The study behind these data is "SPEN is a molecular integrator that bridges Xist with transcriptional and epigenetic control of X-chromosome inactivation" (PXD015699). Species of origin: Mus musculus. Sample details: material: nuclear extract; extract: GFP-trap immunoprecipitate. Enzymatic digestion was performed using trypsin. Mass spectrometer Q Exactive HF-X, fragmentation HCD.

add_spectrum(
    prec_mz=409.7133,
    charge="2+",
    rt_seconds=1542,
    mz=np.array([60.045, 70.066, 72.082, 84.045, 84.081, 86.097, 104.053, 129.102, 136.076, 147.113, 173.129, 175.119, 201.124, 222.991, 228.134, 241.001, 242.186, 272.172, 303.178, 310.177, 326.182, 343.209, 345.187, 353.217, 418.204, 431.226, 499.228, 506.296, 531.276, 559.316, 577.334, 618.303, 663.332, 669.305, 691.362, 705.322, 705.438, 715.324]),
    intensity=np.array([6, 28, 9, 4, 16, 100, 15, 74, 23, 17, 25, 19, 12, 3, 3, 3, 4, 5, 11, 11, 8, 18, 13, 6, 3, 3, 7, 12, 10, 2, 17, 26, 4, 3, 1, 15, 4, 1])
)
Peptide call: LSSGMPAR - 98%
Chemical formula: C33H59N11O11S; Precursor error: +0.5 ppm; Bond coverage: 4 of 7; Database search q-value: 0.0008; From protein: BRCA1-associated RING domain protein 1 (Bard1, O70445); Taxon: Mus musculus; Observed mass: 817.412 Da; Order not shown by the fragments: L1-S2, G4-M5, P6-A7
Ions assigned: 175.119 (y1) | 343.209 (y3) | 531.276 (y5) | 618.303 (y6) | 201.124 (b2) | 326.182 (y3-NH3) | 173.129 (a2) | 60.045 (Imm-S) | 70.066 (Imm-P) | 86.097 (Imm-L/I) | 104.053 (Imm-M)